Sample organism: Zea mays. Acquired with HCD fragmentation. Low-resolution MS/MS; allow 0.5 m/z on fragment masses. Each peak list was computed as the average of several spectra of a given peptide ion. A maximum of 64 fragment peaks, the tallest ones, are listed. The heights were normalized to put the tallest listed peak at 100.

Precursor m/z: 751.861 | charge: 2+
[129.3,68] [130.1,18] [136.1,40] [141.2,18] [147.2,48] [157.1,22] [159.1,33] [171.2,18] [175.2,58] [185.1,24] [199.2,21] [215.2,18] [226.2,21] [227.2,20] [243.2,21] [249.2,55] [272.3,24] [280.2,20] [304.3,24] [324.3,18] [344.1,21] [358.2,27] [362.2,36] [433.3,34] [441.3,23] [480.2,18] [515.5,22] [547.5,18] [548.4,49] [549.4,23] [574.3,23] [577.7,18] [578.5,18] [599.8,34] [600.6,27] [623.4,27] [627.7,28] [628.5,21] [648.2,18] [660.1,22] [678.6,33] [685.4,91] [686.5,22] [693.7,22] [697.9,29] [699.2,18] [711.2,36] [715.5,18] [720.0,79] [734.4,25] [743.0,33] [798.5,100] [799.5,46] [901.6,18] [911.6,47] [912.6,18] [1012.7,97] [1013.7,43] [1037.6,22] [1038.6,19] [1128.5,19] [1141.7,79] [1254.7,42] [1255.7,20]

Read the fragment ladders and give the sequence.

Precursor m/z 751.861 at 2+ works out to 1501.707 Da neutral mass.

Here is the y series, read from the C-terminus and starting from water plus a proton (19.018):
y1 175.2: +156.2 = R
y2 304.3: +129.1 = E
y3 433.3: +129.0 = E
y4 548.4: +115.1 = D
y5 685.4: +137.0 = H
y6 798.5: +113.1 = L/I
y7 911.6: +113.1 = L/I
y8 1012.7: +101.1 = T
y9 1141.7: +129.0 = E
y10 1254.7: +113.0 = L/I
Intact peptide (MH+) less the final y ion: 248.0 = possibly F + T, or M(+15.99) + T

b series, reading in from the N-terminus, initial value a proton (1.007):
b2 249.2: +248.2 = possibly F + T, or M(+15.99) + T
b3 362.2: +113.0 = L/I

These singly charged ions give only part of the sequence: <248.2>LETLLHDEER. I and L are not distinguished.

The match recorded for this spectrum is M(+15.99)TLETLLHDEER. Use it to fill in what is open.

- M(+15.99)T: calculated 248.083, observed 248.2
The whole peptide comes to 1501.708 Da, against 1501.707 measured.

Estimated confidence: 0.99
Explained peaks: y6 at 798.5, y8 at 1012.7, y5 at 685.4, y9 at 1141.7, y1 at 175.2, b2 at 249.2, y4 at 548.4, y7 at 911.6, y6 M+1 at 799.5, y8 M+1 at 1013.7, y10 at 1254.7, b3 at 362.2, y3 at 433.3, precursor-H2O^2+ at 743.0, y11^2+ at 678.6, y2 at 304.3, b5-H2O at 574.3, y4 M+1 at 549.4, y5 M+1 at 686.5, y10 M+1 at 1255.7, y7 M+1 at 912.6